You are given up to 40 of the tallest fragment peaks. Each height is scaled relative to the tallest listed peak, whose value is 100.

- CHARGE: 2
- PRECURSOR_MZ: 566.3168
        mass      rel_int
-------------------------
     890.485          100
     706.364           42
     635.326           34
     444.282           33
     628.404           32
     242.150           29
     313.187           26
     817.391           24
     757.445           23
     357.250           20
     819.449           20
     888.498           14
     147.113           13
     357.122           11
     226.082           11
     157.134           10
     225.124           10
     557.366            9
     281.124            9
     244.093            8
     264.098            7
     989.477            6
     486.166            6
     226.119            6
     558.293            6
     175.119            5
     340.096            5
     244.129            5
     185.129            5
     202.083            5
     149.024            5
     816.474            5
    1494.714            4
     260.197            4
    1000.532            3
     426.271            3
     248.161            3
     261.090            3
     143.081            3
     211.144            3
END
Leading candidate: LQALAGFQQR
Confidence in the match: 0.99
Modifications: none
Molecular formula: C50H82N16O14
Precursor error: -0.5 ppm
Matched intensity: 50%
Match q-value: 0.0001
Organism: Mus musculus
Residues the ladder does not order: L1-Q2, G6-Q9
Fragment assignments: 890.485 = y8, 706.364 = y6, 635.326 = y5, 242.150 = b2, 313.187 = b3, 819.449 = y7, 157.134 = int AL-CO, 225.124 = b2-NH3, 175.119 = y1, 185.129 = int AL, 426.271 = b4

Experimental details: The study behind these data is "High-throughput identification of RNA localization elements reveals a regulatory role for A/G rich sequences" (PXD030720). The sample analysed here came from Mus musculus. Sample conditions: material: RNA pull-down eluate from differentiated neuronal cell lysate; extract: desthiobiotinylated RNA affinity purification. The sample was digested using trypsin. The mass spectrometer was Q Exactive HF. The peak lists were processed by MaxQuant, which moves fragments of known charge to their 1+ m/z.